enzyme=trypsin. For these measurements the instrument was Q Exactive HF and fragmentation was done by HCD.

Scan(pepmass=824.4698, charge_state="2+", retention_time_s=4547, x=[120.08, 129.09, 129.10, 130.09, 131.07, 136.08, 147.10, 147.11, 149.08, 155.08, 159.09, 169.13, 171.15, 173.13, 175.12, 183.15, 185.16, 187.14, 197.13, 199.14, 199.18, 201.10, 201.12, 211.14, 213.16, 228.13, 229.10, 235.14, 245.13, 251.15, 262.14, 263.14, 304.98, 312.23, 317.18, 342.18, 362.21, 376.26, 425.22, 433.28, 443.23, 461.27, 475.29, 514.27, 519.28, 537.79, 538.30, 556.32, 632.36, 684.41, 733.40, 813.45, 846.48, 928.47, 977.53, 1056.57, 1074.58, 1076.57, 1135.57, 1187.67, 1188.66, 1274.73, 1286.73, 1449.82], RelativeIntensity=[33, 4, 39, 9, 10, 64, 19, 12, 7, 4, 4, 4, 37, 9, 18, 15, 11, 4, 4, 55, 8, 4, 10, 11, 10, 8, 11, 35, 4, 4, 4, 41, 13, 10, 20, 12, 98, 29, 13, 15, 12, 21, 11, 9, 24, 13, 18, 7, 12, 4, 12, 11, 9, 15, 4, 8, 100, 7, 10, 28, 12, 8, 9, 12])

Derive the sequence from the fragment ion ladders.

For the precursor at m/z 824.4698 in charge state 2+, the neutral mass is 1646.925 Da.

y ions read from the C-terminal end; the starting point is water plus a proton (19.018):
y1 147.11: +128.09 = K
y2 262.14: +115.03 = D
y4 519.28: +257.14 = possibly E + K, or R + T
y5 632.36: +113.08 = L/I
y6 733.40: +101.04 = T
y7 846.48: +113.08 = L/I
y8 977.53: +131.05 = M
y9 1074.58: +97.05 = P
y10 1187.67: +113.09 = L/I
y11 1286.73: +99.06 = V
From the last y ion up to MH+: 361.20 = an unresolved gap

b fragments, read from the N-terminus, starting with one proton (1.007):
b2 199.14: +198.13 = a mass that would fit V + V
b3 362.21: +163.07 = Y
b4 461.27: +99.06 = V

That gives [198.13]YVLPMLTL[257.14]DK; these steps do not settle the rest. Read L as L or I.

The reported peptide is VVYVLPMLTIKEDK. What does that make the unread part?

198.13 Da is VV, whose residues add up to 198.137.
257.14 Da is KE, whose residues add up to 257.138.
The whole peptide comes to 1646.932 Da, against 1646.925 measured.

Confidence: high, 99%
Assignments:
129.10  y(1)-H2O
130.09  y(1)-NH3
136.08  imm(Y)
147.11  y(1)
171.15  a(2)
183.15  internal-LP-CO
185.16  internal-VL-CO
199.14  b(2)
201.10  internal-PM-CO
211.14  internal-LP
213.16  internal-VL
229.10  internal-PM
235.14  internal-VY-CO
245.13  internal-ML
262.14  y(2)
263.14  internal-VY
362.21  b(3)
433.28  a(4)
443.23  internal-PMLT
461.27  b(4)
475.29  internal-VYVL
519.28  y(4)
537.79  y(9)++
556.32  internal-PMLTI
632.36  y(5)
684.41  internal-PMLTIK
733.40  y(6)
846.48  y(7)
977.53  y(8)
1056.57  y(9)-H2O
1074.58  y(9)
1187.67  y(10)
1286.73  y(11)
1449.82  y(12)